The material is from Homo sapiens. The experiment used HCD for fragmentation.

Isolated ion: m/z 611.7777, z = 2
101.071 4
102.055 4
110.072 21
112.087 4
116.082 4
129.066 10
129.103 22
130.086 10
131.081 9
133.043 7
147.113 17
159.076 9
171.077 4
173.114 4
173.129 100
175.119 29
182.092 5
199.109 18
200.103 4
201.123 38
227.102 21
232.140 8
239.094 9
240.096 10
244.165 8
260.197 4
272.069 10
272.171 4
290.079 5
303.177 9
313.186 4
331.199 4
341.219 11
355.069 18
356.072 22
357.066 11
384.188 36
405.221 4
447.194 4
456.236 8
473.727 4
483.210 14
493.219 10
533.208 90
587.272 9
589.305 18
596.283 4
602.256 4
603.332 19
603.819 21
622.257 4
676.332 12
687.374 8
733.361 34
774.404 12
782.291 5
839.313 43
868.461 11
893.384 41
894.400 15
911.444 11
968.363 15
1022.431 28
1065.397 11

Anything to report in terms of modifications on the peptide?
Yes, carbamidomethylation on C4.

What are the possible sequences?
SIEC[Carbamidomethyl]GSGTQQR (99%)

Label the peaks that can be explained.
immonium Q = 101.071; immonium E = 102.055; immonium R-NH3 = 112.087; immonium C(cam) = 133.043; a2 = 173.129; y1 = 175.119; b2 = 201.123; y2 = 303.177; y8++ = 447.194; y5 = 589.305; y6 = 676.332; y7 = 733.361; y8 = 893.384; y9 = 1022.431

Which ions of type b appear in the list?
b2.

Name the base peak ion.
For m/z 173.129, the assignment is a2: the first 2 residues (SI), charge 1+, minus CO.